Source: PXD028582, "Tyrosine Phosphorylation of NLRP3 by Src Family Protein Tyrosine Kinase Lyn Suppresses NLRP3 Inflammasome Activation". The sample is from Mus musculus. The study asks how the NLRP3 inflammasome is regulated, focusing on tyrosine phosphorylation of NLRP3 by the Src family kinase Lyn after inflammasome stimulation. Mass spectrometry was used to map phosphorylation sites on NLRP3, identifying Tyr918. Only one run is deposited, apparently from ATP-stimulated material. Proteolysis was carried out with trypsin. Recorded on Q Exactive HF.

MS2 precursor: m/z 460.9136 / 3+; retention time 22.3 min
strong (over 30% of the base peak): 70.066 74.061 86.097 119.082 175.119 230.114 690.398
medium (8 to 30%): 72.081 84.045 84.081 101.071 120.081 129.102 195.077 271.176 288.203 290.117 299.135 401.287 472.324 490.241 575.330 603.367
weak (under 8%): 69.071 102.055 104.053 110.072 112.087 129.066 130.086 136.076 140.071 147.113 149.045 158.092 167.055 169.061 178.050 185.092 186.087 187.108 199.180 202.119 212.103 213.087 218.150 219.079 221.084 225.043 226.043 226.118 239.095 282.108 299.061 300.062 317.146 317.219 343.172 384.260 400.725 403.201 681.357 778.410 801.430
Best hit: REGFIPSNYVAK
Reliability: 0.99
Alternatives: none in contention
Modified residues: none
Share of listed intensity explained: 41%
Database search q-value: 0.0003
Protein match: Tyrosine-protein kinase Lyn (Lyn, P25911)
Protein positions: 109-120
Observed mass: 1379.719 Da
Order not shown by the fragments: R1-G3, S7-Y9
Identified fragments: y1 +K 147.113, y1^2 74.061, y2 +A 218.150, y3 +V 317.219, y6 +SNY 681.357, y7 +P 778.410, b3 +REG 343.172, b4 +F 490.241, y1-H2O 129.102, y1-NH3 130.086, int. PSN 299.135, immonium P 70.066, immonium V 72.081, immonium E-H2O 84.045, immonium K-NH3 84.081, immonium L/I 86.097, immonium E 102.055, immonium R-NH3 112.087, immonium F 120.081, immonium Y 136.076